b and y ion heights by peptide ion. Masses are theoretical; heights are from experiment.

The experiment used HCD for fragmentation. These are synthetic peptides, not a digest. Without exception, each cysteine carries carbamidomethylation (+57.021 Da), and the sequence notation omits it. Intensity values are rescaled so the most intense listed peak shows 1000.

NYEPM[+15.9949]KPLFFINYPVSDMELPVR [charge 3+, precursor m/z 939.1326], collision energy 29
m/z 175.119 (111) y1;
m/z 278.114 (278) b2;
m/z 371.240 (194) y3;
m/z 407.156 (250) b3;
m/z 484.324 (111) y4;
m/z 571.797 (194) y10^2;
m/z 613.367 (56) y5;
m/z 653.329 (83) y11^2;
m/z 744.407 (139) y6;
m/z 837.405 (83) b13^2;
m/z 859.434 (111) y7;
m/z 946.466 (306) y8;
m/z 1045.535 (139) y9;
m/z 1136.544 (83) b9;
m/z 1142.587 (1000) y10;
m/z 1205.121 (56) y20^2;
m/z 1283.613 (83) b10;
m/z 1305.651 (111) y11;
m/z 1419.694 (167) y12;
m/z 1510.740 (56) b12;
m/z 1673.803 (56) b13

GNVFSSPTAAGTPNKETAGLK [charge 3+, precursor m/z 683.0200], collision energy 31
m/z 147.113 (80) y1;
m/z 172.072 (1000) b2;
m/z 260.197 (30) y2;
m/z 271.140 (350) b3;
m/z 317.218 (60) y3;
m/z 388.255 (40) y4;
m/z 418.208 (20) b4;
m/z 489.303 (60) y5;
m/z 505.241 (10) b5;
m/z 529.796 (10) y10^2;
m/z 558.306 (20) y11^2;
m/z 592.273 (10) b6;
m/z 593.825 (50) y12^2;
m/z 618.346 (40) y6;
m/z 629.344 (90) y13^2;
m/z 679.867 (50) y14^2;
m/z 728.394 (680) y15^2;
m/z 746.441 (20) y7;
m/z 771.910 (290) y16^2;
m/z 815.426 (510) y17^2;
m/z 860.484 (10) y8;
m/z 888.960 (450) y18^2;
m/z 894.432 (20) b19^2;
m/z 938.494 (50) y19^2;
m/z 957.536 (310) y9;
m/z 1058.584 (60) y10;
m/z 1115.605 (220) y11;
m/z 1186.643 (170) y12;
m/z 1257.680 (60) y13;
m/z 1358.727 (30) y14;
m/z 1455.780 (30) y15

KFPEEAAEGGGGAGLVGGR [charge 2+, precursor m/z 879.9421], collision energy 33
m/z 175.119 (60) y1;
m/z 276.171 (170) b2;
m/z 289.162 (130) y3;
m/z 388.230 (80) y4;
m/z 502.266 (20) b4;
m/z 558.336 (100) y6;
m/z 629.373 (30) y7;
m/z 631.309 (20) b5;
m/z 686.394 (80) y8;
m/z 702.346 (20) b6;
m/z 742.360 (1000) y17^2;
m/z 743.416 (130) y9;
m/z 773.383 (50) b7;
m/z 800.437 (240) y10;
m/z 815.895 (230) y18^2;
m/z 857.459 (850) y11;
m/z 902.425 (70) b8;
m/z 986.501 (540) y12;
m/z 1057.538 (590) y13;
m/z 1128.576 (460) y14;
m/z 1257.618 (290) y15;
m/z 1386.661 (140) y16;
m/z 1483.714 (450) y17

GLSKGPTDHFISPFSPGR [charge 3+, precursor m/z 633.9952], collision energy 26
m/z 171.113 (164) b2;
m/z 175.119 (96) y1;
m/z 258.145 (55) b3;
m/z 329.193 (41) y3;
m/z 330.677 (68) y6^2;
m/z 374.193 (55) y7^2;
m/z 386.240 (41) b4;
m/z 416.225 (41) y4;
m/z 443.261 (55) b5;
m/z 447.227 (521) b9^2;
m/z 520.762 (904) b10^2;
m/z 540.314 (55) b6;
m/z 563.294 (178) y5;
m/z 572.799 (110) y10^2;
m/z 577.304 (630) b11^2;
m/z 620.820 (397) b12^2;
m/z 630.312 (41) y11^2;
m/z 660.346 (699) y6;
m/z 729.362 (96) y13^2;
m/z 742.880 (41) b14^2;
m/z 747.378 (1000) y7;
m/z 756.389 (123) b8;
m/z 757.873 (438) y14^2;
m/z 786.396 (55) b15^2;
m/z 821.920 (137) y15^2;
m/z 860.462 (589) y8;
m/z 865.436 (301) y16^2;
m/z 893.448 (192) b9;
m/z 1007.531 (192) y9;
m/z 1040.516 (55) b10;
m/z 1153.600 (41) b11

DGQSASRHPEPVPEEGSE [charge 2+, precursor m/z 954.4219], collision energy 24
m/z 421.157 (30) y4;
m/z 631.300 (60) b12^2;
m/z 647.252 (1000) y6;
m/z 702.317 (130) b7;
m/z 744.347 (230) b14^2;
m/z 804.368 (80) y15^2;
m/z 808.869 (330) b15^2;
m/z 837.379 (140) b16^2;
m/z 839.375 (380) b8;
m/z 843.373 (330) y8;
m/z 880.895 (270) b17^2;
m/z 896.908 (700) y17^2;
m/z 1065.471 (320) b10;
m/z 1069.468 (260) y10;
m/z 1206.527 (40) y11;
m/z 1261.592 (580) b12;
m/z 1449.661 (40) y13

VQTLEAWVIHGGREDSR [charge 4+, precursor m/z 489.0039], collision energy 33
m/z 175.119 (50) y1;
m/z 228.134 (210) b2;
m/z 262.151 (1000) y2;
m/z 305.146 (60) y8^3;
m/z 329.182 (40) b3;
m/z 342.841 (40) y9^3;
m/z 375.863 (20) y10^3;
m/z 377.178 (30) y3;
m/z 388.686 (120) y7^2;
m/z 437.890 (40) y11^3;
m/z 457.215 (300) y8^2;
m/z 461.569 (30) y12^3;
m/z 504.583 (20) y13^3;
m/z 506.221 (10) y4;
m/z 513.757 (390) y9^2;
m/z 542.278 (10) y14^3;
m/z 563.292 (410) y10^2;
m/z 656.331 (390) y11^2;
m/z 691.850 (460) y12^2;
m/z 756.371 (610) y13^2;
m/z 776.365 (30) y7;
m/z 812.913 (70) y14^2;
m/z 863.437 (10) y15^2;
m/z 913.423 (20) y8;
m/z 1026.508 (10) y9

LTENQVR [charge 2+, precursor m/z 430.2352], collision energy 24
m/z 175.119 (130) y1;
m/z 215.139 (440) b2;
m/z 274.187 (90) y2;
m/z 323.169 (20) y5^2;
m/z 373.693 (160) y6^2;
m/z 402.246 (70) y3;
m/z 516.289 (330) y4;
m/z 645.331 (1000) y5;
m/z 746.379 (690) y6

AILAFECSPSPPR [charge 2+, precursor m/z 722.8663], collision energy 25
m/z 175.119 (30) y1;
m/z 185.128 (770) b2;
m/z 272.172 (50) y2;
m/z 298.213 (860) b3;
m/z 369.224 (490) y3;
m/z 369.250 (500) b4;
m/z 400.690 (10) y7^2;
m/z 456.257 (60) y4;
m/z 465.211 (20) y8^2;
m/z 516.318 (140) b5;
m/z 538.745 (220) y9^2;
m/z 553.309 (530) y5;
m/z 574.264 (120) y10^2;
m/z 630.806 (610) y11^2;
m/z 640.341 (390) y6;
m/z 645.361 (130) b6;
m/z 687.348 (30) y12^2;
m/z 800.372 (590) y7;
m/z 805.391 (60) b7;
m/z 892.423 (80) b8;
m/z 929.415 (700) y8;
m/z 989.476 (10) b9;
m/z 1076.483 (1000) y9;
m/z 1147.520 (660) y10;
m/z 1260.604 (260) y11

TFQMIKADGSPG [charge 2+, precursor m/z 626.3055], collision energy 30
m/z 173.092 (1000) y2;
m/z 249.123 (110) b2;
m/z 260.124 (20) y3;
m/z 377.182 (190) b3;
m/z 508.222 (120) b4;
m/z 621.307 (50) b5;
m/z 631.305 (80) y7;
m/z 744.389 (80) y8;
m/z 820.439 (20) b7;
m/z 875.429 (90) y9;
m/z 935.466 (20) b8;
m/z 992.487 (10) b9;
m/z 1003.488 (60) y10;
m/z 1079.519 (60) b10

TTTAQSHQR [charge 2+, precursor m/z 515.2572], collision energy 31
m/z 175.119 (60) y1;
m/z 203.103 (410) b2;
m/z 303.178 (220) y2;
m/z 304.150 (60) b3;
m/z 328.167 (70) y5^2;
m/z 363.686 (190) y6^2;
m/z 375.187 (50) b4;
m/z 414.210 (660) y7^2;
m/z 440.236 (170) y3;
m/z 464.733 (350) y8^2;
m/z 503.246 (30) b5;
m/z 527.268 (520) y4;
m/z 655.327 (490) y5;
m/z 726.364 (580) y6;
m/z 827.412 (1000) y7;
m/z 928.460 (30) y8

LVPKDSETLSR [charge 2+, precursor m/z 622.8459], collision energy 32
m/z 175.119 (30) y1;
m/z 213.160 (40) b2;
m/z 262.151 (10) y2;
m/z 468.243 (120) y8^2;
m/z 476.283 (30) y4;
m/z 492.274 (10) b9^2;
m/z 516.770 (1000) y9^2;
m/z 566.304 (20) y10^2;
m/z 605.325 (20) y5;
m/z 692.357 (70) y6;
m/z 807.384 (250) y7;
m/z 935.479 (50) y8;
m/z 1032.532 (240) y9

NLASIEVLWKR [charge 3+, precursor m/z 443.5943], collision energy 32
m/z 175.119 (320) y1;
m/z 228.134 (250) b2;
m/z 245.150 (40) y3^2;
m/z 299.171 (60) b3;
m/z 301.692 (70) y4^2;
m/z 303.214 (190) y2;
m/z 351.227 (110) y5^2;
m/z 415.748 (240) y6^2;
m/z 472.290 (260) y7^2;
m/z 489.293 (690) y3;
m/z 515.806 (320) y8^2;
m/z 551.324 (280) y9^2;
m/z 602.377 (780) y4;
m/z 607.866 (10) y10^2;
m/z 701.446 (680) y5;
m/z 830.488 (1000) y6;
m/z 840.483 (30) b8;
m/z 943.572 (160) y7;
m/z 1030.604 (70) y8